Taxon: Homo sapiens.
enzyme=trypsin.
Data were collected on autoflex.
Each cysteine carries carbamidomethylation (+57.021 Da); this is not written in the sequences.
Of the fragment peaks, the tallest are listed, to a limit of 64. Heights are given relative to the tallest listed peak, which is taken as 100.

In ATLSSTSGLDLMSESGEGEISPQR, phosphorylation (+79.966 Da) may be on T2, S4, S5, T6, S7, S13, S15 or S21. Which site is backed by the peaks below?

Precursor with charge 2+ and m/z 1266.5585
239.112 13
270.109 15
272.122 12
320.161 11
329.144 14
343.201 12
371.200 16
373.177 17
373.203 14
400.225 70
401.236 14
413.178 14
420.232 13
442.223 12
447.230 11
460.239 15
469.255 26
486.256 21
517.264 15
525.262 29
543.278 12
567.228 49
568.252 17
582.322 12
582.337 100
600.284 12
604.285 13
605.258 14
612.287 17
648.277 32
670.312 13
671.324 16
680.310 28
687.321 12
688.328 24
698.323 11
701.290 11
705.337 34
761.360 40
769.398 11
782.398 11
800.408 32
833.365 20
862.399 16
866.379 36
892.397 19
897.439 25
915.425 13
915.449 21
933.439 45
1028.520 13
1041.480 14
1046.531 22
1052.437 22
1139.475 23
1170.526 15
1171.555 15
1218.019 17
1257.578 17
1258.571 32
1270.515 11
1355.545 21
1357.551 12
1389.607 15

Site assignment: S21 (ATLSSTSGLDLMSESGEGEIS(ph)PQR). When tested against y4 at 567.228, y5 at 680.310 and y7 at 866.379, the placement at S21 holds and the placement at S15 does not. S21 accounts for y4 at 567.228, y5 at 680.310 and y7 at 866.379, which S13 cannot do. Take y4 at 567.228, y7 at 866.379 and b10 at 933.439: this evidence fits S21 and not S7.

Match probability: 99%
Matched peaks: b4 at 373.20 | y3 at 400.23 | b5-H2O at 442.22 | b5 at 460.24 | y4-H3PO4 at 469.26 | b6-H2O at 543.28 | y4 at 567.23 | y5-H3PO4 at 582.34 | y5 at 680.31 | b8-H2O at 687.32 | b8 at 705.34 | b9-H2O at 800.41 | y7 at 866.38 | y8-H3PO4 at 897.44 | b10-H2O at 915.45 | b10 at 933.44 | b11-H2O at 1028.52 | y10-H3PO4 at 1041.48 | b11 at 1046.53 | y9 at 1052.44 | y10 at 1139.48 | y11-H3PO4 at 1170.53 | y12 at 1355.55